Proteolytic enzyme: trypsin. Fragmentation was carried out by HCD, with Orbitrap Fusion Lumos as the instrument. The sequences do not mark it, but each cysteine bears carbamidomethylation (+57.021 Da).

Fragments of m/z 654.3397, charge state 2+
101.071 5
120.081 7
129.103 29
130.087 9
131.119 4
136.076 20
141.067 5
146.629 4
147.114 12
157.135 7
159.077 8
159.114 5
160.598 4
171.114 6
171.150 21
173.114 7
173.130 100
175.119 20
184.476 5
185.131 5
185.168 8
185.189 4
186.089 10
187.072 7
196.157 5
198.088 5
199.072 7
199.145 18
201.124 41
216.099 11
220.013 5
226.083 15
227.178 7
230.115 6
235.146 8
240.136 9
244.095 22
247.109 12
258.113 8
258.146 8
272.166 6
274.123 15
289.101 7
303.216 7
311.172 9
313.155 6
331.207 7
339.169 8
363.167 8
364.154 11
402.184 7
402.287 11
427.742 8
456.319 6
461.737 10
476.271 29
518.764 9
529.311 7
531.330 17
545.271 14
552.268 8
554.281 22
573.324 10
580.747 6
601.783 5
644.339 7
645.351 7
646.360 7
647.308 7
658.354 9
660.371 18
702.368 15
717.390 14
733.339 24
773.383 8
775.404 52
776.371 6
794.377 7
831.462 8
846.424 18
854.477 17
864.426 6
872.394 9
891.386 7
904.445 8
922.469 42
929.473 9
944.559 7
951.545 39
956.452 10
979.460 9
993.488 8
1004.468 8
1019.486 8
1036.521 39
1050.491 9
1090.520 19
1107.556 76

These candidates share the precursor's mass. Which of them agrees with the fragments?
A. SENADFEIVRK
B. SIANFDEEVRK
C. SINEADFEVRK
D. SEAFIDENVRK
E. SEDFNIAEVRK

Which one? B, SIANFDEEVRK.

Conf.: 0.99
Peak labels:
imm. F: 120.08
y1-H2O: 129.10
y1-NH3: 130.09
y1: 147.11
internal IA-CO: 157.14
a2: 173.13
internal IA: 185.13
internal AN: 186.09
b2: 201.12
b3: 272.17
y2: 303.22
y3: 402.29
y7²⁺: 461.74
y8²⁺: 518.76
y4: 531.33
y9-H2O²⁺: 545.27
y9²⁺: 554.28
y5: 660.37
y6: 775.40
y7-H2O: 904.45
y7: 922.47
y8-NH3: 1019.49
y8: 1036.52
y9-NH3: 1090.52
y9: 1107.56